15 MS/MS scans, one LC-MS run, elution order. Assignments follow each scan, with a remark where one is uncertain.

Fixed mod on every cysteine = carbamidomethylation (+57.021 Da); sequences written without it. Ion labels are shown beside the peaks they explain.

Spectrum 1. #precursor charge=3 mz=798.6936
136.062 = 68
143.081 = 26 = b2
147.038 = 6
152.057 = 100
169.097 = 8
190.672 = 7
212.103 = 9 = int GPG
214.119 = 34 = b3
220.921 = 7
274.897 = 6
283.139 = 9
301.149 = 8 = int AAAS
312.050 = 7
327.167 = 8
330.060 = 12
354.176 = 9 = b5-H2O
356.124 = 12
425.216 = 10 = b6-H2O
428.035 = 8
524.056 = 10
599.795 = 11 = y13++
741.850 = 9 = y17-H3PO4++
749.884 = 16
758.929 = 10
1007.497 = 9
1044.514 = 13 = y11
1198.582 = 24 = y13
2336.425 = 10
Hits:
1. AAAASAAAASAASGS(+79.97)PGPGEGSAGGEKR [40%]
2. AAAASAAAASAAS(+79.97)GSPGPGEGSAGGEKR [15%]

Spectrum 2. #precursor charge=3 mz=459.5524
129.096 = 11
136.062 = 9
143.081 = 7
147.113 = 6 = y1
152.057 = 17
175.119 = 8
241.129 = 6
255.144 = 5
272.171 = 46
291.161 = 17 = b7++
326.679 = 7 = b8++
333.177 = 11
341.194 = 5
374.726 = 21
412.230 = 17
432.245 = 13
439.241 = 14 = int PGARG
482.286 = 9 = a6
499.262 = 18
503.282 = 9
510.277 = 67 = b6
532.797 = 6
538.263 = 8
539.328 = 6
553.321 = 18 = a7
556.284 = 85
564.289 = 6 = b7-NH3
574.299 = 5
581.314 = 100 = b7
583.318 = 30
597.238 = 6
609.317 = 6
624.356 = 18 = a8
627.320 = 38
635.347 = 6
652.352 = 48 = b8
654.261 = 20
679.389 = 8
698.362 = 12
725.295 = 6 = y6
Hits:
1. APGARGAATAMDCK [40%]

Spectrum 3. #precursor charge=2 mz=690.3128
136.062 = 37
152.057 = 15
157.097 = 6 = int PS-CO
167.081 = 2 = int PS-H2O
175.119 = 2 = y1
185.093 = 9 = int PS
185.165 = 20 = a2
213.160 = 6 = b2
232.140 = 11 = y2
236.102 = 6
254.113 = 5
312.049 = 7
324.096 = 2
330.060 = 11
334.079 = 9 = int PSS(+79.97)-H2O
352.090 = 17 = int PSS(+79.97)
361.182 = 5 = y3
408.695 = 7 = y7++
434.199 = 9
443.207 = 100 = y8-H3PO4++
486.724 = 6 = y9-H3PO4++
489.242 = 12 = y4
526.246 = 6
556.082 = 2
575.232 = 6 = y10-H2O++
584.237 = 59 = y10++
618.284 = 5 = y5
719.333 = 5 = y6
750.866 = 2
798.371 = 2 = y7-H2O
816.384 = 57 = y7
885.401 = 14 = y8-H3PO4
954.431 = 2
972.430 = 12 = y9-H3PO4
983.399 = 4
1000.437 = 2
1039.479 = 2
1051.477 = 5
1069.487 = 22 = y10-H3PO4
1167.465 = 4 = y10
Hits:
1. IVPSS(+79.97)PTEQEGR [99%]
Calculated mass: 1378.6130 Da
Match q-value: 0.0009
Stretches of unproven order: I1-V2, P3-S5

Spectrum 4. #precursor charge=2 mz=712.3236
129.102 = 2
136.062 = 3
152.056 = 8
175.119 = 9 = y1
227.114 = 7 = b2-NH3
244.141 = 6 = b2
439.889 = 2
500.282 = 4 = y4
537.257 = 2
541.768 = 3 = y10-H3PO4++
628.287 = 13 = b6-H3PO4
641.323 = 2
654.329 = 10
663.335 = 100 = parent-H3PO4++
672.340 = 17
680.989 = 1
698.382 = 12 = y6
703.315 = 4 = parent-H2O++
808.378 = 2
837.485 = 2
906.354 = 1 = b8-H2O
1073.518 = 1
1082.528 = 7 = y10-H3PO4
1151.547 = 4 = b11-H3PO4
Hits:
1. SRPSMS(+79.97)PTPLDR [80%]
2. SRPS(+79.97)MSPTPLDR [5%]

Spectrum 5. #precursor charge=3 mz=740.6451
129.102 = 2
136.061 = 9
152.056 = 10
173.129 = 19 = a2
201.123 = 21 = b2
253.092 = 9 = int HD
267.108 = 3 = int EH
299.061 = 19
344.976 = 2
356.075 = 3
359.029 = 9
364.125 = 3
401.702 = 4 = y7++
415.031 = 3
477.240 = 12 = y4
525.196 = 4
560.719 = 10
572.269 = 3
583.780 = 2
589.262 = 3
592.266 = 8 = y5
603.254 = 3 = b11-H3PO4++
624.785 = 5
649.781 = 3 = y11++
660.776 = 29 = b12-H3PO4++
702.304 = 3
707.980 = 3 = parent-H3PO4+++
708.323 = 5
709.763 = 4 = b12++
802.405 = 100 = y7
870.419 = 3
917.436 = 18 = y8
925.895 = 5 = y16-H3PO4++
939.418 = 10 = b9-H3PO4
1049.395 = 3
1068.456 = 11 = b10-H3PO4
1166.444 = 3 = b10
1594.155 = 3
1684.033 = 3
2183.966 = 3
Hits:
1. SLAPDRS(+79.97)DDEHDPLDNTSR [99%]
Calculated mass: 2218.9128 Da
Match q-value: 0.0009
Stretches of unproven order: S1-L2, A3-D8, D9-E10, P13-L14, N16-R19

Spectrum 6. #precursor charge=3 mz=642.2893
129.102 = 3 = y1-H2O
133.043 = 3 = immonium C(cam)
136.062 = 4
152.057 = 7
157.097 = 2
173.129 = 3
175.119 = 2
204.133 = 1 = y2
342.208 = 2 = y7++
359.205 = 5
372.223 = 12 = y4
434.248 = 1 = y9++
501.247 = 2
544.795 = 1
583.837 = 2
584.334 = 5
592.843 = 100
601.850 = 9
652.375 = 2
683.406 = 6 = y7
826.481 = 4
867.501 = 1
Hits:
1. VSSSS(+79.97)PQSGCPSPTIPAGK at M+1 [30%]
2. VSSSSPQS(+79.97)GCPSPTIPAGK at M+1 [5%]
3. VSSS(+79.97)SPQSGCPSPTIPAGK at M+1 [5%]
4. VSS(+79.97)SSPQSGCPSPTIPAGK at M+1 [5%]

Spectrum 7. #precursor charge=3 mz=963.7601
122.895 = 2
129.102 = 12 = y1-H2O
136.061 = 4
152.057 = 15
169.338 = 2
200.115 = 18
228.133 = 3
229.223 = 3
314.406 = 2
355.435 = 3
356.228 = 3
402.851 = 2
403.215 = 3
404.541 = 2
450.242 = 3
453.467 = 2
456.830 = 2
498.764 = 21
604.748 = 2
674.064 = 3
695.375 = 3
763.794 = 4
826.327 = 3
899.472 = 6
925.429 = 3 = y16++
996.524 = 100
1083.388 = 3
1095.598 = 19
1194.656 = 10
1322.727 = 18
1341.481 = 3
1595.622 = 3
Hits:
1. T(+79.97)RTRSCTPPQYGGRPCEGPETHHK [35%]

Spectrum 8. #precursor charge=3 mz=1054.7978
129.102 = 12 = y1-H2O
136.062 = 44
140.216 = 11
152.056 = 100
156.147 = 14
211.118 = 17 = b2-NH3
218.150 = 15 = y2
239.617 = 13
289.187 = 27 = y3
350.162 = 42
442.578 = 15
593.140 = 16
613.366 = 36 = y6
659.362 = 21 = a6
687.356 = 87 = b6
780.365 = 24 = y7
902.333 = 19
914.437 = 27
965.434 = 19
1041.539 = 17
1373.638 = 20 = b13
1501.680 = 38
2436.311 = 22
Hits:
1. ARPSQFPEQSSSAQQN(+0.98)GS(+79.97)VSDIS(+79.97)PVQAAK [75%]

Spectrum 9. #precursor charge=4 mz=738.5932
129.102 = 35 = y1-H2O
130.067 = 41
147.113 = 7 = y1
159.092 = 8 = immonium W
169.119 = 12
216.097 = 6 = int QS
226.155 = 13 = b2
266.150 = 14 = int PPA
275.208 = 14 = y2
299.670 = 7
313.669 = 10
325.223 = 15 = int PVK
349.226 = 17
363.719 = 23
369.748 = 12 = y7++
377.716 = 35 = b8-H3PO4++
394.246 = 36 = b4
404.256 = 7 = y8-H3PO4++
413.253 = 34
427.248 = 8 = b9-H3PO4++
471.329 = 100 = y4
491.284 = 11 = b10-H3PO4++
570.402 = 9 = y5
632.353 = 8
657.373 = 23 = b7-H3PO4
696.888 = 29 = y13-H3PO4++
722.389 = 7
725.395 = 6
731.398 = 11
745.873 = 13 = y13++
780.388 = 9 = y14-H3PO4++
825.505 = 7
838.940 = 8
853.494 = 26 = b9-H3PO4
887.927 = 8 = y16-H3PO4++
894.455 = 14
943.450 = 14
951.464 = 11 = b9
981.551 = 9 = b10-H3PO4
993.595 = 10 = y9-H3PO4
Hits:
1. KPPAPPS(+79.97)PVQSQS(+79.97)PSTNWS(+79.97)PAVPVKK [90%]
Calculated mass: 2950.3432 Da
Stretches of unproven order: K1-P2, P3-A4, P5-V9, Q10-S13, P14-S19, P20-A21, P23-V24

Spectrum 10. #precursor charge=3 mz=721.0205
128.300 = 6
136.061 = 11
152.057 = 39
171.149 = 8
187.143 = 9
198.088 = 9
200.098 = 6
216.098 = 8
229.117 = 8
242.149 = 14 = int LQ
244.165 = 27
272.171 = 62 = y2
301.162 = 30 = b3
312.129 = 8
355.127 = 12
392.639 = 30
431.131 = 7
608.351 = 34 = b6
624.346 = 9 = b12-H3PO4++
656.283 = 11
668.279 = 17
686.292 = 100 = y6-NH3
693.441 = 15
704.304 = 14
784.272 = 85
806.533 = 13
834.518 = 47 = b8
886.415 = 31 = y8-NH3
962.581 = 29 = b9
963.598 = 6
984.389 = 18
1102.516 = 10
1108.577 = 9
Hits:
1. GSRPPLILQS(+79.97)Q(+0.98)SLPCSSPR [35%]
2. GSRPPLILQSQSLPCSS(+79.97)PR at M+1 [5%]

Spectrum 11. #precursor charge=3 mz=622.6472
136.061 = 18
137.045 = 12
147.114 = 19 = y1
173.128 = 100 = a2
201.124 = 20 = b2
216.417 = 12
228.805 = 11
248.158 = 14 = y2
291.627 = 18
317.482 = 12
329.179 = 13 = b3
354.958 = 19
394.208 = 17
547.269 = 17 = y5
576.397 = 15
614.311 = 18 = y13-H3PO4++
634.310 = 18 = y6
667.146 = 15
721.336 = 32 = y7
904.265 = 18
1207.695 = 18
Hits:
1. TVQLVGGLS(+79.97)PLSSPSDTK [90%]
Calculated mass: 1864.9183 Da
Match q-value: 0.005
Stretches of unproven order: T1-V2, L4-L11, P14-D16

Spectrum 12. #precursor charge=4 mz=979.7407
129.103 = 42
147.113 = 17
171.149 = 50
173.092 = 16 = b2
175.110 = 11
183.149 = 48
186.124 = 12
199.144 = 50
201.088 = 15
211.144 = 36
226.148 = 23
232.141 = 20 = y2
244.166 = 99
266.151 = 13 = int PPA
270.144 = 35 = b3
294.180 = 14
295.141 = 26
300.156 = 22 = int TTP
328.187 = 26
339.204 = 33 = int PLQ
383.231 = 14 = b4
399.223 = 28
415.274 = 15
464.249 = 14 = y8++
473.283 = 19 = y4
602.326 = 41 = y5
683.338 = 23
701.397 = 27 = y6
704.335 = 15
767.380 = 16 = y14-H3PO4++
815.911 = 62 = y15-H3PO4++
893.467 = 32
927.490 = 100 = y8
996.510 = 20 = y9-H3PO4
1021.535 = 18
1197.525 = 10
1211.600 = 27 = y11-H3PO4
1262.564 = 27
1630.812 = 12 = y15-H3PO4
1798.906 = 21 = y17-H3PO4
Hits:
1. TAPLPPASQTTPLQMALNGKPAPPPQSQS(+79.97)PEVEQLGR at M+2 [85%]
Calculated mass: 3912.9445 Da
Stretches of unproven order: T1-A2, P5-S29, P30-E31, Q34-L35, G36-R37

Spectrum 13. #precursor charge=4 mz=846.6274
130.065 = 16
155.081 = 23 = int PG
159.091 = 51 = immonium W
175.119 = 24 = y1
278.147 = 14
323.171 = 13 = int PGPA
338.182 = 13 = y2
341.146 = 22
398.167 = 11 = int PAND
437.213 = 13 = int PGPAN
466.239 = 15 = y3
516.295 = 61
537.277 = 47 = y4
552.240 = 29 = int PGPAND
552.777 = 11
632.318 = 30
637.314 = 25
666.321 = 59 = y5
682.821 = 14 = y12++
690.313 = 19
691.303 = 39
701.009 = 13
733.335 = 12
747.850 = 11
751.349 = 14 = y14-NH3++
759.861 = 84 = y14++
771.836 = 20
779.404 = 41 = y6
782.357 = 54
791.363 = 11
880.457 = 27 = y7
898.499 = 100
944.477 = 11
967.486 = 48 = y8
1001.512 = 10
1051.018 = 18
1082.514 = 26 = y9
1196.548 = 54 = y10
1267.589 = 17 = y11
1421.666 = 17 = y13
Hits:
1. S(+79.97)PTTSPIYHNGQDLSWPGPANDSTLEAQYR at M+1 [45%]
2. SPTTS(+79.97)PIYHNGQDLSWPGPANDSTLEAQYR at M+1 [25%]
3. SPTTSPIY(+79.97)HN(+0.98)GQDLSWPGPANDSTLEAQYR [10%]

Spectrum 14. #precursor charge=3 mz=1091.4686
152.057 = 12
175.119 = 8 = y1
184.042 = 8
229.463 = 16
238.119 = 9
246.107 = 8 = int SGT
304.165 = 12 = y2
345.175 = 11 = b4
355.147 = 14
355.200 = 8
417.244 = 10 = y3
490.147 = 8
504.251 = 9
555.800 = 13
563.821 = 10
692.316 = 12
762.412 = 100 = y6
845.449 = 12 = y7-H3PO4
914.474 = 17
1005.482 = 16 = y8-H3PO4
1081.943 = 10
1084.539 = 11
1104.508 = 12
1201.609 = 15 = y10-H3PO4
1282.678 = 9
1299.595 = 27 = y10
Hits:
1. VSGTLDT(+79.97)PEKTVDSQGPT(+79.97)PVCT(+79.97)PTFLER [25%]
2. VSGTLDT(+79.97)PEKTVDS(+79.97)QGPTPVCT(+79.97)PTFLER [20%]
3. VSGTLDTPEKTVDS(+79.97)QGPT(+79.97)PVCT(+79.97)PTFLER [10%]
4. VSGTLDT(+79.97)PEKT(+79.97)VDSQGPTPVCT(+79.97)PTFLER [10%]

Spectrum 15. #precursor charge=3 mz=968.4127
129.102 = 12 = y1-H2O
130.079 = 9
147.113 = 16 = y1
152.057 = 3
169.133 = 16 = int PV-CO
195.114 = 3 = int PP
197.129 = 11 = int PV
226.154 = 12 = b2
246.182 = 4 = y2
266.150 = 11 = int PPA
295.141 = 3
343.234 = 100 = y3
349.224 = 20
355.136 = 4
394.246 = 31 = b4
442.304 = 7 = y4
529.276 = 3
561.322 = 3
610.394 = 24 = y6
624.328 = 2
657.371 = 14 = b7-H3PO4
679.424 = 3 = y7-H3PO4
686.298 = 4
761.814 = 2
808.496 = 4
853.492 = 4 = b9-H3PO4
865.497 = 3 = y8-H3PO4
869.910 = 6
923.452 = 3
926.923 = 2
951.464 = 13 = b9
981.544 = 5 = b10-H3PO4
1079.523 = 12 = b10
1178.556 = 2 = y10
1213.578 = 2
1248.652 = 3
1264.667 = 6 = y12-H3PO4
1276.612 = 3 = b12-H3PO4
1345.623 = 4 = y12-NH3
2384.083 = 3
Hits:
1. KPPAPPS(+79.97)PVQS(+79.97)QS(+79.97)PSTNWS(+79.97)PAVPVK [95%]
Calculated mass: 2902.2146 Da
Stretches of unproven order: K1-P2, P3-A4, P5-V9, S11-S15, T16-S19, P20-A21

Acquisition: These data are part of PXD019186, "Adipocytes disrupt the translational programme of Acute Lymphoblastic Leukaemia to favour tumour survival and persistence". The sample material stems from Homo sapiens. Experimental condition: strain: Nalm-6; material: leukaemia cells isolated from co-culture; health: acute lymphoblastic leukaemia; medium: RPMI 1640 with 10% FBS; extract: phosphopeptides (TiO2 enrichment). The protease used was trypsin. Source instrument: Q Exactive.